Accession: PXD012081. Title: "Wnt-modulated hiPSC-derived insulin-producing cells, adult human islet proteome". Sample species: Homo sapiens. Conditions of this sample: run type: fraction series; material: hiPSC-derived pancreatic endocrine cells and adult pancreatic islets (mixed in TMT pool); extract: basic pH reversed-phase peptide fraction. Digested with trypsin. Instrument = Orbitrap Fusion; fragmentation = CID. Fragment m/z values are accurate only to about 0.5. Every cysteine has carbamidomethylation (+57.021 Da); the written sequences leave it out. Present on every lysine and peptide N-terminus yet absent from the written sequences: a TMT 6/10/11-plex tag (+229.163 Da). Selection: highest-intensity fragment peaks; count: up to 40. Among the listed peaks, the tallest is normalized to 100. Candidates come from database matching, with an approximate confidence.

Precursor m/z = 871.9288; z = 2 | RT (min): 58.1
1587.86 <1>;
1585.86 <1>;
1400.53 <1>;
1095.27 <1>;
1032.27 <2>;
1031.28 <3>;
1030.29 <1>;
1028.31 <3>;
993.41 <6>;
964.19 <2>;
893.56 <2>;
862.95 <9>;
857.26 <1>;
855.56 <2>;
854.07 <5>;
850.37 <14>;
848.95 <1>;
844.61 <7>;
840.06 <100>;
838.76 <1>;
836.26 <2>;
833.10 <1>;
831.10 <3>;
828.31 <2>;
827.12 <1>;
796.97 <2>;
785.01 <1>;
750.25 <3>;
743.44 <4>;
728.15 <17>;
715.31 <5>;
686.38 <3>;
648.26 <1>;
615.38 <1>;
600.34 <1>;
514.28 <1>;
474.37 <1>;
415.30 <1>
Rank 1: LQEDYDM[Oxidation]ESVLR (prob. 90%)
Mods: oxidation on M7 | Chemical formula: C71[13C]4H120N17[15N]O27S | Intensity explained: 18% | Backbone bonds with an ion: 2 of 11 | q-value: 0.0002 | Source protein: Serpin B9 (SERPINB9, P50453) | Position in protein: 274-285 | Protein's organism: Homo sapiens | Neutral mass: 1741.843 Da | Residues whose order the peaks leave open: L1-D4, Y5-D6, M7-R12
Fragment ions: 750.25 is y6+; 1028.31 is y8+; 715.31 is b4+; 993.41 is b6+; 850.37 is a5+; 862.95 is precursor-H2O++